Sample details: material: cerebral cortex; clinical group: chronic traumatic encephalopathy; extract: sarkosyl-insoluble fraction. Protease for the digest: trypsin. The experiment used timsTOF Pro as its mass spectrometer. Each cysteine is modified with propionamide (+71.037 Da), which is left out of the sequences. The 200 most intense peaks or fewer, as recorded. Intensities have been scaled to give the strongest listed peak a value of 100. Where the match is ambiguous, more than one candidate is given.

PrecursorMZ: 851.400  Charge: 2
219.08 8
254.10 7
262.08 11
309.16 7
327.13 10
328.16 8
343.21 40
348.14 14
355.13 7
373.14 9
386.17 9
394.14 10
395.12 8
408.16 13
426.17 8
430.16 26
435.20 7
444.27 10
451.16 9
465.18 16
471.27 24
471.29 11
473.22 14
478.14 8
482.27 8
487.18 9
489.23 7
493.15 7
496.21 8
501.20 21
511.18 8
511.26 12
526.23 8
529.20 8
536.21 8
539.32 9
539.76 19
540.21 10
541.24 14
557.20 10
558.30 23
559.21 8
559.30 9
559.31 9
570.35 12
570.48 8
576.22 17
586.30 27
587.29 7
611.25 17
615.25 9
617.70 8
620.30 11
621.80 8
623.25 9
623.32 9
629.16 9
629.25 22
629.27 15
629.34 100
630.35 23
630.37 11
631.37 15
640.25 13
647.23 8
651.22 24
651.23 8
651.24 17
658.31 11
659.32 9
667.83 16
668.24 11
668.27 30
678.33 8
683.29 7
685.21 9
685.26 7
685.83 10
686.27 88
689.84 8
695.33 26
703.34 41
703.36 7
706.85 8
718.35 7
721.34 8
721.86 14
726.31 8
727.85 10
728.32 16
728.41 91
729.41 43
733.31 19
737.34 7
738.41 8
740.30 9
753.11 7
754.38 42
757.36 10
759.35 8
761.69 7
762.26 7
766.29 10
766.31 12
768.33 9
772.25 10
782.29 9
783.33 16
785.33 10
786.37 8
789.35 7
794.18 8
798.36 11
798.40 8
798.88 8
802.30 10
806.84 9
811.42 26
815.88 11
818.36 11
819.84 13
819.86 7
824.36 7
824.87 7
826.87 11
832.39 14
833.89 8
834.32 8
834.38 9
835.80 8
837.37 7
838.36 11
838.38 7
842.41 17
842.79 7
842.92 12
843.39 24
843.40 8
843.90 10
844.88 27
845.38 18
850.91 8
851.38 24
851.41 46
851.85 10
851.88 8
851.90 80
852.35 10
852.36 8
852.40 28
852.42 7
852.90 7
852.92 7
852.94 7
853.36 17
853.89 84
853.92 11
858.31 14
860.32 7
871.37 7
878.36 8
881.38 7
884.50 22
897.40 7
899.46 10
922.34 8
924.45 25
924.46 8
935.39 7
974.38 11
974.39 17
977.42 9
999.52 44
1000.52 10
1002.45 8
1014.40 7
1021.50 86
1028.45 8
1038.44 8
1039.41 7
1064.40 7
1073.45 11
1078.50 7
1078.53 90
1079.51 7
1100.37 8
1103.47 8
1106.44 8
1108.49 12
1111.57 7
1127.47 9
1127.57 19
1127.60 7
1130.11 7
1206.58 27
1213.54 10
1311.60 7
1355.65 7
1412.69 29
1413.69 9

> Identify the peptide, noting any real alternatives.
AW[+31.9898]GNNQDGVVASQPAR
Confidence in the match: 90%
Close rivals: none

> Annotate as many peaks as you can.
[(343.21, "y3"), (471.27, "y4"), (557.20, "b5-H2O"), (558.30, "y5"), (559.30, "y5 13C"), (629.34, "y6"), (630.35, "y6 13C"), (678.33, "y13²⁺"), (685.26, "b6-H2O"), (706.85, "y14²⁺"), (728.41, "y7"), (729.41, "y7 13C"), (815.88, "y15²⁺"), (842.41, "precursor-H2O²⁺"), (842.92, "precursor-H2O²⁺ 13C"), (851.41, "precursor²⁺"), (851.90, "precursor²⁺ 13C"), (852.40, "precursor²⁺ 13C2"), (852.90, "precursor²⁺ 13C3"), (858.31, "b8-NH3"), (884.50, "y9"), (974.39, "b9"), (999.52, "y10"), (1000.52, "y10 13C"), (1073.45, "b10"), (1127.47, "b11-NH3"), (1127.57, "y11"), (1213.54, "b12-H2O"), (1355.65, "y13"), (1412.69, "y14"), (1413.69, "y14 13C")]